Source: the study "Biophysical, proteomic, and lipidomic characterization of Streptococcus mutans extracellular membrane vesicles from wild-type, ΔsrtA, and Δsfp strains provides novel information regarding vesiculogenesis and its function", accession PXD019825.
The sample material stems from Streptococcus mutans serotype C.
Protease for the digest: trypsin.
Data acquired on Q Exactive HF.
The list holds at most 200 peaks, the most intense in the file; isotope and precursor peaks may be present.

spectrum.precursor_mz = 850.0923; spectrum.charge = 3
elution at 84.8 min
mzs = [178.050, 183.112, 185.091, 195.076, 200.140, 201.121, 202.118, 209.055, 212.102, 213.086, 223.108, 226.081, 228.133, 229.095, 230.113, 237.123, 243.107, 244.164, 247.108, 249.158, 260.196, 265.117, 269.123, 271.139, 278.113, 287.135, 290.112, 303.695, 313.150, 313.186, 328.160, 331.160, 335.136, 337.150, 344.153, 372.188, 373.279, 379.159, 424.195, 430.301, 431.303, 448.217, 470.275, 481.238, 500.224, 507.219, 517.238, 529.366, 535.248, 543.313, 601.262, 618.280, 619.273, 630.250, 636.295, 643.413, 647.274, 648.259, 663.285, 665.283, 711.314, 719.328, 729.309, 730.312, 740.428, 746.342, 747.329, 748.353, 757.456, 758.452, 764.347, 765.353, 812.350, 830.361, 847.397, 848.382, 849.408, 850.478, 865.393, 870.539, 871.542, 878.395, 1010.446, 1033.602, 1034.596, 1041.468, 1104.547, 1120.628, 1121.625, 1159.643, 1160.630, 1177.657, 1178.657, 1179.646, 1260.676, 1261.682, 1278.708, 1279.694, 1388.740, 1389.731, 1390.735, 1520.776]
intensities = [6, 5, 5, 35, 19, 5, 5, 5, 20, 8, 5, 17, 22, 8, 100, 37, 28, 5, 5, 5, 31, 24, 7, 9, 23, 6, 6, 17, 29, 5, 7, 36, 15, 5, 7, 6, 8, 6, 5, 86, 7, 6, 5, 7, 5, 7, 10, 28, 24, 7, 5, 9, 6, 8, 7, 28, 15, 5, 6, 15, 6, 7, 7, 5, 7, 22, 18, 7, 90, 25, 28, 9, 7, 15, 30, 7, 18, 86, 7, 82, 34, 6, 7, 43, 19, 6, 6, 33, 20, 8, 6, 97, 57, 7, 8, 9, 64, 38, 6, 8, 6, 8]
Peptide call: TQTYGNVTYNQTGSYLNNVGLIK (prob. 0.99)
Modifications: none
Formula: C112H174N30O38
Share of listed intensity explained: 73%
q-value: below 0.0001
Protein match: 5'-nucleotidase (SMU_1213c, Q8CVC5)
Protein positions: 341-363
Measured neutral mass: 2547.255 Da
Explained peaks:
mz,ion
230.113,b2
1177.657,y11
757.456,y7
430.301,y4
870.539,y8
1278.708,y12
1178.657,y11 13C
1033.602,y9
237.123,internal TY-CO
331.160,b3
871.542,y8 13C
1120.628,y10
260.196,y2
847.397,b8-H2O
313.150,b3-H2O
643.413,y6
764.347,b7
243.107,internal NQ
529.366,y5
265.117,internal TY
278.113,internal YN
746.342,b7-H2O
228.133,internal LN
1121.625,y10 13C
212.102,b2-H2O
200.140,internal LN-CO
747.329,b7-NH3
335.136,internal YGN
647.274,b6-H2O
665.283,b6
1261.682,y12-NH3
765.353,b7 13C
271.139,internal GNV
1389.731,y13-NH3
1520.776,y14
1260.676,y12-H2O
213.086,b2-NH3
1159.643,y11-H2O
373.279,y3
328.160,internal NNV
1010.446,b9-H2O
865.393,b8
269.123,internal QTG-H2O
507.219,internal TYNQ
431.303,y4 13C
740.428,y7-NH3
848.382,b8-NH3
344.153,internal NQT
379.159,internal TYN
1390.735,y13-NH3 13C
1160.630,y11-NH3
287.135,internal QTG
1388.740,y13-H2O
372.188,internal GNVT
648.259,b6-NH3
202.118,a2
183.112,internal VT-H2O
247.108,internal TY-H2O
201.121,internal VT